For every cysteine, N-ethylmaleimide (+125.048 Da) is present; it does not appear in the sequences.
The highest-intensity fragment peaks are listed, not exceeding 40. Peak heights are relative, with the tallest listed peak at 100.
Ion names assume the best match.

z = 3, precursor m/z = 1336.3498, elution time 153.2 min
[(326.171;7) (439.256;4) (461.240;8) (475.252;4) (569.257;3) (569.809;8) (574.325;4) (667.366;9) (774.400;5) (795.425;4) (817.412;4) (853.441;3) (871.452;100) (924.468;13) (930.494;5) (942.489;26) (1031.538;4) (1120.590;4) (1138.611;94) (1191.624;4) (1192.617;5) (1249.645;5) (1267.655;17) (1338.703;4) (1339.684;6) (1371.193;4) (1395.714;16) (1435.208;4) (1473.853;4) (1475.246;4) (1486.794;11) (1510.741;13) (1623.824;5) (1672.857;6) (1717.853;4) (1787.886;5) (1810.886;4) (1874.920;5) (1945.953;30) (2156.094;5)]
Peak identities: 326.171 = PID internal | 439.256 = PIDL internal | 461.240 = b4+ | 475.252 = y5+ | 569.257 = PPTTGD internal | 569.809 = y12++ | 574.325 = b5+ | 667.366 = PIDLLD internal | 774.400 = y8+ | 817.412 = b7+ | 853.441 = y9-H2O+ | 871.452 = y9+ | 930.494 = b8+ | 942.489 = y10+ | 1031.538 = y21++ | 1138.611 = y12+ | 1249.645 = y13-H2O+ | 1267.655 = y13+ | 1338.703 = y14+ | 1395.714 = y15+ | 1435.208 = b27++ | 1486.794 = b13+ | 1510.741 = y16+ | 1623.824 = y17+ | 1672.857 = b15+ | 1787.886 = b16+ | 1874.920 = b17+ | 1945.953 = b18+ | 2156.094 = b20+
ID: FIEAIDQIESALRGEDSAPIDLLDGAEPVAPPTTGDGVK [99%]
PTMs: none | Molecular formula: C175H280N44O63 | Theoretical neutral mass: 4006.0059 Da | Precursor mass error: +5.4 ppm | Backbone bonds with an ion: 20 of 38 | Protein's organism: Drosophila melanogaster

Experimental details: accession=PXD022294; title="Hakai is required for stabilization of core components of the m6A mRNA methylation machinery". organism=Drosophila melanogaster. The protein sample was treated with trypsin for digestion. Tandem mass spectra were obtained on Q Exactive Plus by means of HCD fragmentation.